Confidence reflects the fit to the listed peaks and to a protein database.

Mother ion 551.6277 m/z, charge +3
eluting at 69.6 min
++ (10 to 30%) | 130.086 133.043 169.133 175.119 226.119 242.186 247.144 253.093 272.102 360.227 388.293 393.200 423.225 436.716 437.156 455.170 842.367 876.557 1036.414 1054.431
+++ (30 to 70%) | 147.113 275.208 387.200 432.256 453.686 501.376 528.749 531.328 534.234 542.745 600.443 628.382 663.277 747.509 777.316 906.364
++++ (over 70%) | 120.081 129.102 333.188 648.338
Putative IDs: {"RTEM[Oxidation]ENEFVLIKK": 0.99}
PTMs: oxidation on M4 | Monoisotopic mass: 1651.8603 Da | Error: +0.6 ppm | Matched intensity: 58% | Bonds covered: 10 of 12 | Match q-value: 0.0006 | Protein match: Keratin, type II cytoskeletal 8 (KRT8, P05787) | Protein positions: 186-198 | Order not fixed by the main ion series: R1-E3
Peak annotations: 120.081 (immonium F); 129.102 (y(1)-H2O); 130.086 (y(1)-NH3); 147.113 (y(1)); 242.186 (int. IK); 247.144 (int. FV); 275.208 (y(2)); 360.227 (int. FVL); 387.200 (b(3)); 388.293 (y(3)); 453.686 (b(7)(2+)); 501.376 (y(4)); 534.234 (b(4)); 600.443 (y(5)); 663.277 (b(5)); 747.509 (y(6)); 777.316 (b(6)); 842.367 (b(7)-CH4SO); 876.557 (y(7)); 906.364 (b(7)); 1036.414 (b(8)-NH3)

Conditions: Sampled organism(s): Homo sapiens. Proteolytic enzyme: trypsin. The fragmentation method was HCD, and the measurements were made on Q Exactive.